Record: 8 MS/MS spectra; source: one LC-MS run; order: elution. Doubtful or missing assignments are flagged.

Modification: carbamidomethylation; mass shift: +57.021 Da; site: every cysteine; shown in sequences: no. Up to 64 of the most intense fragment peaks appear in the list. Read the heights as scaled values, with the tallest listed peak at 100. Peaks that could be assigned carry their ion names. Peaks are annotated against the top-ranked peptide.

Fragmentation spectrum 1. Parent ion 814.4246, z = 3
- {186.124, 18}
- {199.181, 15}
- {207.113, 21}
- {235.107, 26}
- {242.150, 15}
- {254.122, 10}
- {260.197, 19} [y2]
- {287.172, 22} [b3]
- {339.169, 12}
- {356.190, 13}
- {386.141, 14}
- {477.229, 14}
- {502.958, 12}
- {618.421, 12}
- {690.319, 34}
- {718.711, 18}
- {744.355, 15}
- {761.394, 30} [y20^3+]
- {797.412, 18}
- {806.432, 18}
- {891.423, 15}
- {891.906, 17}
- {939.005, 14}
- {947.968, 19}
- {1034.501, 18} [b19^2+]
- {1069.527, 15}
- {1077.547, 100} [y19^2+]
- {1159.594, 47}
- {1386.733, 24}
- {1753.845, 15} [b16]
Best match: TGKPCTAEGNIREPEIANEILK as its M+1 isotope [60%]

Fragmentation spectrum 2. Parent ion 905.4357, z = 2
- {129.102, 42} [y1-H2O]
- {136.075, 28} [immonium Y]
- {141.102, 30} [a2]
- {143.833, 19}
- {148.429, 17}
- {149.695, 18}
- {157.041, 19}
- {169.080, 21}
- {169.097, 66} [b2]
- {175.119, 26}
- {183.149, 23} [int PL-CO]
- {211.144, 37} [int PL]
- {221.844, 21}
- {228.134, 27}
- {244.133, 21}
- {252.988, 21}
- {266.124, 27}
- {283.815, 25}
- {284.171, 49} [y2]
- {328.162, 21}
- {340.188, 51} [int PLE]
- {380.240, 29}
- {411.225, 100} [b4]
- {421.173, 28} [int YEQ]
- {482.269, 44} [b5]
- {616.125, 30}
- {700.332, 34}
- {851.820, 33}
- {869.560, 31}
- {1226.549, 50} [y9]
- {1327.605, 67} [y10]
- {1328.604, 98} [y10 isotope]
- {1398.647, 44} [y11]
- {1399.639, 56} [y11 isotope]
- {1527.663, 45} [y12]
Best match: APLEATYEQYMLDHK as its M+1 isotope [90%]
Cleavages seen: 6 of 14; Stretches of unproven order: A1-P2, Y7-D13, H14-K15

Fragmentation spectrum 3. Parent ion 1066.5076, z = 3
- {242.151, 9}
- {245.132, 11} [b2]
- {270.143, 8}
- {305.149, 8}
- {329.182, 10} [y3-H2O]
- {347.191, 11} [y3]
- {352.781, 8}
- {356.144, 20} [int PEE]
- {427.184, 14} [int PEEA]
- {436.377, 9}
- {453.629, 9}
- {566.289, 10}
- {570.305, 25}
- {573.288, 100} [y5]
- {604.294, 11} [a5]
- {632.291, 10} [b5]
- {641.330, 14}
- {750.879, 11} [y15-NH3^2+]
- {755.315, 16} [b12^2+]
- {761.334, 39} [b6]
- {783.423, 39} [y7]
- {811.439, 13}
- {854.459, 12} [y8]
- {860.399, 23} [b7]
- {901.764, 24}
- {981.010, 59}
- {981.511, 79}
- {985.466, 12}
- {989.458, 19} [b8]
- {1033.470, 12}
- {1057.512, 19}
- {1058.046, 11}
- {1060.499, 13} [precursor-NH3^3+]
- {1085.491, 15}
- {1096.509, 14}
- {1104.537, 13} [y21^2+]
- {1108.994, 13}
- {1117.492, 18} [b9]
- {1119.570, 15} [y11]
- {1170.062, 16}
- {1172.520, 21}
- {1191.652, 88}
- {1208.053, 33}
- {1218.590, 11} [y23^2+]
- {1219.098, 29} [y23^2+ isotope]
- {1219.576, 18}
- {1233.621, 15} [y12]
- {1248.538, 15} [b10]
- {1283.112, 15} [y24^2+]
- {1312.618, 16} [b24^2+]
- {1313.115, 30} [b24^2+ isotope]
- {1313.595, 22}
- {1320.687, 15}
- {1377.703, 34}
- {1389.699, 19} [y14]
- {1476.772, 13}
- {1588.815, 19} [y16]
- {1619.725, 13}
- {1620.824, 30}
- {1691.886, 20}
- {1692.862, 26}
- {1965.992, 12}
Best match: MIYSHEVEQMCTVAQGVNHGAAPIPEEAK as its M+1 isotope [99%]
Cleavages seen: 16 of 28; Stretches of unproven order: M1-I2, Y3-H5, C11-T12, A14-Q15, G16-V17, H19-A21, P23-I24, P25-E26, E27-K29

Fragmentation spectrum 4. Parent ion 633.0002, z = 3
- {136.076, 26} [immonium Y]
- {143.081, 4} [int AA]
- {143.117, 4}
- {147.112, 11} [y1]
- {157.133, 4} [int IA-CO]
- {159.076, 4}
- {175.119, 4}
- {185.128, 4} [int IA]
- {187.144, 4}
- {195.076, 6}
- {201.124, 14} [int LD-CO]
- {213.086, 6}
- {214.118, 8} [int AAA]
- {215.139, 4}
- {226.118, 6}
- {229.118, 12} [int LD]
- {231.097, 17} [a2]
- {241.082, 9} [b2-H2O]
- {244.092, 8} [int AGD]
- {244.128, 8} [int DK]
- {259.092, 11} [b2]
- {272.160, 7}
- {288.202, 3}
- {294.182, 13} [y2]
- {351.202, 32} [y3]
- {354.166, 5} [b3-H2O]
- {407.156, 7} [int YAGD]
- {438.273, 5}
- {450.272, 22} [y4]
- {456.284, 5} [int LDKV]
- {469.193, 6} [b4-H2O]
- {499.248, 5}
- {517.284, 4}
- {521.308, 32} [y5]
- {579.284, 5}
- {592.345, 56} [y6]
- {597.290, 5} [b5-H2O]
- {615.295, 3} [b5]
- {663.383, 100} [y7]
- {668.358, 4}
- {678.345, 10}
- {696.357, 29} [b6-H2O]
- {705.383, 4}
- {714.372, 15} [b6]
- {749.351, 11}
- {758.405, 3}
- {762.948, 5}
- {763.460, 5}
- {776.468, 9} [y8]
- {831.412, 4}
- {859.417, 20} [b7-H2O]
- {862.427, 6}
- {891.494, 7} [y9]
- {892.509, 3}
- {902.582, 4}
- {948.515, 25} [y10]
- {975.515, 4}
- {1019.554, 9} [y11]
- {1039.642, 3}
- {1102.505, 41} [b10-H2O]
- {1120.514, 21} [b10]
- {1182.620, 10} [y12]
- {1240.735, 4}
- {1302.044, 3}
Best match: EELDKVYAGDIAAAVGFK as its M+1 isotope [99%]
Cleavages seen: 14 of 17; Stretches of unproven order: L3-K5

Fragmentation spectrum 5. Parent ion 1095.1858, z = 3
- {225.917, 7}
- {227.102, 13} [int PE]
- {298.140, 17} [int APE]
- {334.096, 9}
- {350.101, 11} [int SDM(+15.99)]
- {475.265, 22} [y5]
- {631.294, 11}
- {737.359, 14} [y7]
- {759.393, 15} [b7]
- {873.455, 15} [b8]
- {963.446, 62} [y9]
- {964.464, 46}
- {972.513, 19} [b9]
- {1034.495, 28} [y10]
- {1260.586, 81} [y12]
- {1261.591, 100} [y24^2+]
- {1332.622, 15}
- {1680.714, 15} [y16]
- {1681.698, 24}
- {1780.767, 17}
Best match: AVAQEFLNVGCNVVVSDM(+15.99)APEAPEFDTAAGR as its M+3 isotope [85%]
Cleavages seen: 9 of 30; Stretches of unproven order: A1-L7, G10-V15, S16-A19, P20-E21, P23-E24, F25-D26, T27-R31

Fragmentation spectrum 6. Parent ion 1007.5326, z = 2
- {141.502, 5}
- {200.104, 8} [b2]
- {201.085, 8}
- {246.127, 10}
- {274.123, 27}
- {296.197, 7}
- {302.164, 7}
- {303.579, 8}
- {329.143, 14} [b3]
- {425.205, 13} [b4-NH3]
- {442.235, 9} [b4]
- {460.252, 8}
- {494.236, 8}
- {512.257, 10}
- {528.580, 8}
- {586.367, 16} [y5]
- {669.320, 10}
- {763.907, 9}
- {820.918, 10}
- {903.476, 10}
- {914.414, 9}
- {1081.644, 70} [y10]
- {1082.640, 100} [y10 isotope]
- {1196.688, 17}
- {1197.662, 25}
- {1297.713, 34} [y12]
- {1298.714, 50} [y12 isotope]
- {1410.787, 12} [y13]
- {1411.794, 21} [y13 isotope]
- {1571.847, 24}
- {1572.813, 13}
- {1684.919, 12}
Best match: QAELCITDPIGEVLGQIR as its M+2 isotope [90%]
Cleavages seen: 7 of 17; Stretches of unproven order: Q1-A2, T7-D8, P9-V13, L14-R18

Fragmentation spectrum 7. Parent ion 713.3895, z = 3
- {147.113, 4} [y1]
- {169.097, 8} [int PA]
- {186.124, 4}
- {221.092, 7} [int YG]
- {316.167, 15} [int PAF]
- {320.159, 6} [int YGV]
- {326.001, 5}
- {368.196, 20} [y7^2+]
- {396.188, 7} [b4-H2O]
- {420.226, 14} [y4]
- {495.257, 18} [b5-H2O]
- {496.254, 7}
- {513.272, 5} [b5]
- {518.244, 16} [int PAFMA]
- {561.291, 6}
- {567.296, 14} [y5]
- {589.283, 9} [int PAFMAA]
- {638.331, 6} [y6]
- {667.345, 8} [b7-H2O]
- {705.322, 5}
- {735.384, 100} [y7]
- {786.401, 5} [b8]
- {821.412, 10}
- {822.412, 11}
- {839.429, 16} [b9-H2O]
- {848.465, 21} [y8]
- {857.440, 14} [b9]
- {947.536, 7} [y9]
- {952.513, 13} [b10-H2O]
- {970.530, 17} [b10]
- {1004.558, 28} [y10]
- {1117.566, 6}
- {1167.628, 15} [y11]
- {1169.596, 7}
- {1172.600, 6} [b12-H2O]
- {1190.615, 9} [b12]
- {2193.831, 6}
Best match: EGINVTATAIYGVIPAFMAAK as its M+1 isotope [99%]
Cleavages seen: 12 of 20; Stretches of unproven order: E1-V5, T6-T8, M18-A20

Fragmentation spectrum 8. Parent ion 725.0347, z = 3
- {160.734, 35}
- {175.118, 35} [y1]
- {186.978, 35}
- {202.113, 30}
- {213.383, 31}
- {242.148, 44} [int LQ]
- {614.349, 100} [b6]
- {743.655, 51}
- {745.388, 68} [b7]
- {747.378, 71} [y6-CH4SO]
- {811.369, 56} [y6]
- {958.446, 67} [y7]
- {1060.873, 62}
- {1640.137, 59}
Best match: KESVAVMLQDLFM(+15.99)NEVFR as its M+1 isotope [90%]
Cleavages seen: 5 of 17; Stretches of unproven order: K1-V6, L8-L11, M13-F17

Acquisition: Organisms in this study: Anaerostipes caccae and Pseudoramibacter alactolyticus. Mid-exponential cell pellets lysed by bead beating in deoxycholate/B-PER, TCA precipitation, reduction/alkylation, trypsin digestion, C18 tip cleanup; label-free nanoLC-MS/MS on Q Exactive, C18, positive mode, Top10 DDA. Enzyme: trypsin. Peptides were fragmented with HCD and the spectra were recorded on Q Exactive.